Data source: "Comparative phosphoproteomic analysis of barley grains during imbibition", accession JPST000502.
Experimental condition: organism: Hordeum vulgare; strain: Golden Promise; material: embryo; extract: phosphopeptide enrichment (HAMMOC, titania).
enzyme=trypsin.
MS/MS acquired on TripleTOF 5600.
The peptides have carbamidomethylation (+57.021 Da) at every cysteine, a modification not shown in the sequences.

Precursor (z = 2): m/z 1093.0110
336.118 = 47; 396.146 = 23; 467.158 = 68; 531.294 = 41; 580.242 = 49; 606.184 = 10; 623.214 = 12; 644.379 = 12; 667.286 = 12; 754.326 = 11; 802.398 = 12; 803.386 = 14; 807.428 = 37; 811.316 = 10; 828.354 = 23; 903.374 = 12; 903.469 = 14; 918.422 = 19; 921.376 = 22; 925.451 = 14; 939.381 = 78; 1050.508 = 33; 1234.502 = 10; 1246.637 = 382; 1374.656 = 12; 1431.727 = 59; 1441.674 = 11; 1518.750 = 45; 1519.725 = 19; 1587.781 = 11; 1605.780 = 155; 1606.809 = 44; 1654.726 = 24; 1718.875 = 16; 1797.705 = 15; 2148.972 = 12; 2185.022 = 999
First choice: DGYMISSGQPVNEYIDAAVR, probability 99%
Modifications: none; Bond coverage: 11 of 19; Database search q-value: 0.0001; Order not shown by the fragments: D1-Y3, P10-V11, N12-E13, D16-R20
Assignments: 2185.022 (p), 1246.637 (y11), 1605.780 (y15), 939.381 (b9), 467.158 (b4), 1431.727 (y13), 580.242 (b5), 336.118 (b3), 1518.750 (y14), 531.294 (y5), 807.428 (y7), 1050.508 (y9), 1654.726 (b15), 921.376 (b9-H2O), 1718.875 (y16), 803.386 (y15 2+), 925.451 (y17 2+), 644.379 (y6), 667.286 (b6), 1587.781 (y15-H2O), 811.316 (b8)